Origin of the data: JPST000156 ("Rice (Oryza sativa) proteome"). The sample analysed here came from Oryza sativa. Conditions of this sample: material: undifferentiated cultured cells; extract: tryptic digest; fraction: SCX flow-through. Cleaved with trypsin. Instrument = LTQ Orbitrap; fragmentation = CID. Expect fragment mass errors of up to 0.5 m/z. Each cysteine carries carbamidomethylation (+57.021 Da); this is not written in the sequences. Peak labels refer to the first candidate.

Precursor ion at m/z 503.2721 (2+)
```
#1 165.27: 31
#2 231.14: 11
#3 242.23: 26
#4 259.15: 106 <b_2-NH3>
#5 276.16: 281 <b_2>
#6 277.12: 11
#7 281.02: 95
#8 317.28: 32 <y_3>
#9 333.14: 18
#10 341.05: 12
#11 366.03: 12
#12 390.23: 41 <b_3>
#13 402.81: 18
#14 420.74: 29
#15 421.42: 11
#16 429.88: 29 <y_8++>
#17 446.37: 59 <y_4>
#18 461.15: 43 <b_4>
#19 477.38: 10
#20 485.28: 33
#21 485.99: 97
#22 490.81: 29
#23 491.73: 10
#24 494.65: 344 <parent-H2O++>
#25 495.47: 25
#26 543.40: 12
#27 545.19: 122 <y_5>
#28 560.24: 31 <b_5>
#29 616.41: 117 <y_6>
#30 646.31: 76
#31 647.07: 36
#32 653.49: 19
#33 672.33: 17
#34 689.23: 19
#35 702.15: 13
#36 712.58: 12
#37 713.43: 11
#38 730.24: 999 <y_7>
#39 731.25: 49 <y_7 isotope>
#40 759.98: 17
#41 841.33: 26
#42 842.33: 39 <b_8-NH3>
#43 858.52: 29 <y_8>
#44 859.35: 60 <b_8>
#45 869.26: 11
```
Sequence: FQNAVEAVK (99%)
Modified residues: none | Calculated mass: 1004.5291 Da | Matched intensity: 76% | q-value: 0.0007 | Neutral mass: 1004.530 Da | Order not fixed by the main ion series: A7-V8